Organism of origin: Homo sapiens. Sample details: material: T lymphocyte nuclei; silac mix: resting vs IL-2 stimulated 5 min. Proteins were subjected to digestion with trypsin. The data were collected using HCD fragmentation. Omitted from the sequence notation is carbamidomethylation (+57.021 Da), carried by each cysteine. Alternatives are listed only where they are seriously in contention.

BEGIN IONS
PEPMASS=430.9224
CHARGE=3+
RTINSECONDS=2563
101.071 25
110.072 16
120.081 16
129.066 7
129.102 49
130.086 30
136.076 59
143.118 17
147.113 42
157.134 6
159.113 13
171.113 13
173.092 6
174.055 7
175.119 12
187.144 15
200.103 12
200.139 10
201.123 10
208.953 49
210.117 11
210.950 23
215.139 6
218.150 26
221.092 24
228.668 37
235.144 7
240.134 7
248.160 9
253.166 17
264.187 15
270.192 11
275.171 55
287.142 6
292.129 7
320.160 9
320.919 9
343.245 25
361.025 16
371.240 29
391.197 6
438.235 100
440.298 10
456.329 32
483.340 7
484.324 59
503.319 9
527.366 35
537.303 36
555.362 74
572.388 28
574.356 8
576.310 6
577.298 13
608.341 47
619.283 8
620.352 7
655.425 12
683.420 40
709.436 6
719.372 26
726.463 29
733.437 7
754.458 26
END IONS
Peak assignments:
101.071: Q immonium
129.066: int GA
129.102: y1-H2O+
130.086: y1-NH3+
136.076: Y immonium
143.118: int AV-CO
147.113: y1+
171.113: int AV
187.144: int TI-CO
200.103: int AQ
200.139: y2-H2O+
201.123: y2-NH3+
215.139: int TI
218.150: y2+
221.092: int YG
253.166: b2-NH3+
270.192: b2+
275.171: y3+
292.129: int YGA
320.160: int VYG
343.245: a3+
371.240: b3+
391.197: int AVYG
438.235: y4+
456.329: a4+
484.324: b4+
527.366: a5+
537.303: y5+
555.362: b5+
608.341: y6+
655.425: a6+
683.420: b6+
719.372: y7-NH3+
726.463: a7+
754.458: b7+
Match: IRTIAQAVYGAK [99%]
Modifications: none; Precursor error: -0.2 ppm; Backbone bonds with an ion: 10 of 11; Source protein: Monofunctional C1-tetrahydrofolate synthase, mitochondrial (MTHFD1L, Q6UB35); Protein positions: 869-880; Neutral mass: 1289.745 Da; Stretches of unproven order: I1-R2